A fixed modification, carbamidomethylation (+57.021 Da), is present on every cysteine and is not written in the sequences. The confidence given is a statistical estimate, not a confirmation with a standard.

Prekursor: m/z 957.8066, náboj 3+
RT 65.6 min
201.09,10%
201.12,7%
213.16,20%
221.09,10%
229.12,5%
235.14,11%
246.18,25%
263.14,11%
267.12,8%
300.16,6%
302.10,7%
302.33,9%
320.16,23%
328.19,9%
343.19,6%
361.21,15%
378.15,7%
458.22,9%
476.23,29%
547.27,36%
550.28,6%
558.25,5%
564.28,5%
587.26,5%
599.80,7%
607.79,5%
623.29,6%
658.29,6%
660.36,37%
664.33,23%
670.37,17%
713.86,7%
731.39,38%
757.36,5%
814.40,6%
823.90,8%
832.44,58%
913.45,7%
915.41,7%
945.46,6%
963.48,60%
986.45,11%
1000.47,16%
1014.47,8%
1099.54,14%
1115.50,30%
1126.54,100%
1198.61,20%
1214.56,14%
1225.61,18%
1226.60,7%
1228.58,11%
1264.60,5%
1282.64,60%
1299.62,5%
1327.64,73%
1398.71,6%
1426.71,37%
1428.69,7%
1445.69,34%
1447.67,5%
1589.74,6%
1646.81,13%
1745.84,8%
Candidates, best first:
  VIDWRPCSLAEVYGVYMTALADDVK 99%
Mods: only the fixed ones; Formula: C129H199N31O39S2; Monoisotopic mass: 2870.3983 Da; Backbone bonds with an ion: 19 of 24; Neutral mass: 2870.398 Da
Explained peaks: 201.09 (int. AE); 201.12 (int. SL); 213.16 (b(2)+); 221.09 (int. YG); 229.12 (int. ID); 235.14 (int. VY-CO); 246.18 (y(2)+); 263.14 (int. VY); 300.16 (int. AEV); 302.10 (int. ADD); 320.16 (int. VYG); 328.19 (b(3)+); 343.19 (int. WR); 361.21 (y(3)+); 458.22 (y(4)-H2O+); 476.23 (y(4)+); 547.27 (y(5)+); 564.28 (b(9)++); 599.80 (b(10)++); 658.29 (int. PCSLAE); 660.36 (y(6)+); 664.33 (b(11)++); 670.37 (b(5)+); 713.86 (b(12)++); 731.39 (y(7)+); 823.90 (b(14)++); 832.44 (y(8)+); 945.46 (y(9)-H2O+); 963.48 (y(9)+); 1014.47 (b(8)+); 1126.54 (y(10)+); 1198.61 (b(10)+); 1225.61 (y(11)+); 1282.64 (y(12)+); 1327.64 (b(11)+); 1426.71 (b(12)+); 1445.69 (y(13)+); 1646.81 (b(14)+)

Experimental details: This sample is of Giardia duodenalis assemblage B origin. Experimental condition: strain: WBC6; material: trophozoites; genotype: wild type (untransfected); medium: modified TYI-S-33. The protein sample was treated with trypsin for digestion. Spectra were recorded on Q Exactive HF using HCD fragmentation.